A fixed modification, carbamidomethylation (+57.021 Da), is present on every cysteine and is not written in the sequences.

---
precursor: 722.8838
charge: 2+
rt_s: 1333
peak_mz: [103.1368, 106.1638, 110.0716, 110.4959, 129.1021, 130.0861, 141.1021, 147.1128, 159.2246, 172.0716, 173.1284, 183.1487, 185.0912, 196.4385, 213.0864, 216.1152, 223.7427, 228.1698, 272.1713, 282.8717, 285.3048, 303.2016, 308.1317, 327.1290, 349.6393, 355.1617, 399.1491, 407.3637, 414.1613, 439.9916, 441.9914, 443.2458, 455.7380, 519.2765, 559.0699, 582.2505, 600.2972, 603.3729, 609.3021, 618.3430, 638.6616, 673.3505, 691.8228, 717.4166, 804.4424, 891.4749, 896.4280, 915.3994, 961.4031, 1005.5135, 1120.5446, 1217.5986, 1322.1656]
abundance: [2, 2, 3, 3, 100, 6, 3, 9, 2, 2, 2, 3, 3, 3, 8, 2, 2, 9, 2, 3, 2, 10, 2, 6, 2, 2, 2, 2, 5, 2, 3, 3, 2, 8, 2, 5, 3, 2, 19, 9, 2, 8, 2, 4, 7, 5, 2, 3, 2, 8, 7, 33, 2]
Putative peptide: VKPDNSSVVTDGVK - firm
Chemical formula: C61H105N17O23; Monoisotopic mass: 1443.7569 Da; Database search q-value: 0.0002; From protein: Electron transfer flavoprotein subunit beta (ETFB, A0A671Y1S7); Order taken from the database: T10-D11
Fragment annotation: 129.1021 -> y1-H2O; 1217.5986 -> y12; 609.3021 -> y12++; 303.2016 -> y3; 228.1698 -> b2; 147.1128 -> y1; 618.3430 -> y6; 1005.5135 -> y10; 673.3505 -> y13++; 213.0864 -> int PD; 519.2765 -> y5; 804.4424 -> y8; 1120.5446 -> y11; 130.0861 -> y1-NH3; 327.1290 -> int PDN; 414.1613 -> int PDNS; 891.4749 -> y9; 717.4166 -> y7; 185.0912 -> int PD-CO; 600.2972 -> b12++

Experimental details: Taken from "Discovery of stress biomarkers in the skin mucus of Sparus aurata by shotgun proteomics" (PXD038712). Sample organism: Sparus aurata. The sample: material: skin mucus; treatment: hypoxia. The digestion used trypsin. Run on Q Exactive.